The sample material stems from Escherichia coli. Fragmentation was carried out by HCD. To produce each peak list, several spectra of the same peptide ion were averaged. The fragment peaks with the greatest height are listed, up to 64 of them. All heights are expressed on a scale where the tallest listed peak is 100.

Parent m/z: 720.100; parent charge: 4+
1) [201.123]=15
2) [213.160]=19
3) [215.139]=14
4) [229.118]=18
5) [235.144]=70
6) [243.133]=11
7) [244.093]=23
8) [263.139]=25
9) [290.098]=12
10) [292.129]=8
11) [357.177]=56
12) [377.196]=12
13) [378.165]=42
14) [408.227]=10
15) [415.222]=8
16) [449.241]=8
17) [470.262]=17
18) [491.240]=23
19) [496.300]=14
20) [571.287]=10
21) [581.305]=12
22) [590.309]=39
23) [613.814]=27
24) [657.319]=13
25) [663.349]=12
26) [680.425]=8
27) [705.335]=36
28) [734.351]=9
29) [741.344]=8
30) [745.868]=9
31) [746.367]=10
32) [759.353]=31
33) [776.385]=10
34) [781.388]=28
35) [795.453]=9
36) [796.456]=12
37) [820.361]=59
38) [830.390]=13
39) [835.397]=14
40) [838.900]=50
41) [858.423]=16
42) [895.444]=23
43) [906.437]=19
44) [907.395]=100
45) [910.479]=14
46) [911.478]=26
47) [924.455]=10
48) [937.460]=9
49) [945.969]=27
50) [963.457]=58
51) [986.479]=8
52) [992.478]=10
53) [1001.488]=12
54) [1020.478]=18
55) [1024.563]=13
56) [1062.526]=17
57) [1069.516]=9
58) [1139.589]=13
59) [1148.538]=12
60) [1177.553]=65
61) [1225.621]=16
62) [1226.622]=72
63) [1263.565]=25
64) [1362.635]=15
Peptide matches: {"IDQLSSDVQ[+0.9840]TLN[+0.9840]AKVDQLSN[+0.9840]DVNAMR": "99%"}
Intensity explained: 51%
Bonds covered: 20 of 25
From protein: Major outer membrane lipoprotein Lpp (lpp, P69776)
Protein's organism: Escherichia coli
Stretches of unproven order: I1-D2, S5-D7, A24-R26
Fragment assignments: 201.12: a2, 215.14: int(TL), 229.12: b2, 244.09: int(DQ), 290.10: int(SSD), 357.18: b3, 377.20: y3, 470.26: b4, 491.24: y4, 590.31: y5, 705.34: y6, 741.34: b7-H2O, 745.87: y13^2, 746.37: y13^2 iso1, 759.35: b7, 781.39: y14^2, 820.36: y7, 830.39: y15-NH3^2, 838.90: y15^2, 858.42: b8, 895.44: y16^2, 907.40: y8, 937.46: y17-NH3^2, 945.97: y17^2, 1001.49: y18-H2O^2, 1020.48: y9, 1148.54: y10, 1263.57: y11, 1362.64: y12